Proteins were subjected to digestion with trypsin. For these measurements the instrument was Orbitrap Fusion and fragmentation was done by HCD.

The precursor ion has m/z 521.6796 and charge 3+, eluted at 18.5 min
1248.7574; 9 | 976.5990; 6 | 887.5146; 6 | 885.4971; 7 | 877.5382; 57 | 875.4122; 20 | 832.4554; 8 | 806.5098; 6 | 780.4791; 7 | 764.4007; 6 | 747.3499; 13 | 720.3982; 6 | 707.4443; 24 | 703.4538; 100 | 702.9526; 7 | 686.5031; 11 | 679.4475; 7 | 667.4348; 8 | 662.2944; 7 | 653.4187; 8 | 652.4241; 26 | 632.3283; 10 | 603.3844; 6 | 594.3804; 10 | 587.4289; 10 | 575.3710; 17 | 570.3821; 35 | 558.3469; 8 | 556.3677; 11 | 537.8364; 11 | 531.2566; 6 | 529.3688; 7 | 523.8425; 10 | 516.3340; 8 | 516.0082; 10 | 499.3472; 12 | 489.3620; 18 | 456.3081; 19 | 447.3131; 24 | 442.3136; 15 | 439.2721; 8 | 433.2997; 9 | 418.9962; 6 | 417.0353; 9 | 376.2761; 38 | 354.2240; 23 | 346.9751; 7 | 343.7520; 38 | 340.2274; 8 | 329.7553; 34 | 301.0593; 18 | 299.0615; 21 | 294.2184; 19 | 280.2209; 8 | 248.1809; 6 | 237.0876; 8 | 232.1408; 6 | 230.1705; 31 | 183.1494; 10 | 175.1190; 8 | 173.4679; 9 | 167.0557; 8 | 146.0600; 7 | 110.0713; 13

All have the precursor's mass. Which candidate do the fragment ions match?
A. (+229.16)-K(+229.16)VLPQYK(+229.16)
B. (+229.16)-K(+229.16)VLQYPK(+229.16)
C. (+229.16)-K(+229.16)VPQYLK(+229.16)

Answer: C
Matches (b and y ions) = 9 for A, 9 for B and 14 for C.

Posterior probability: 99%
Peak labels:
y1+ 376.28
y2+ 489.36
y3+ 652.42
y4+ 780.48
y5+ 877.54
y5++ 439.27
y6+ 976.60
b1+ 587.43
b1++ 294.22
b2+ 686.50
b2++ 343.75
b4++ 456.31
b5++ 537.84
b6++ 594.38
precursor-NH3+++ 516.01
tag ion 230.17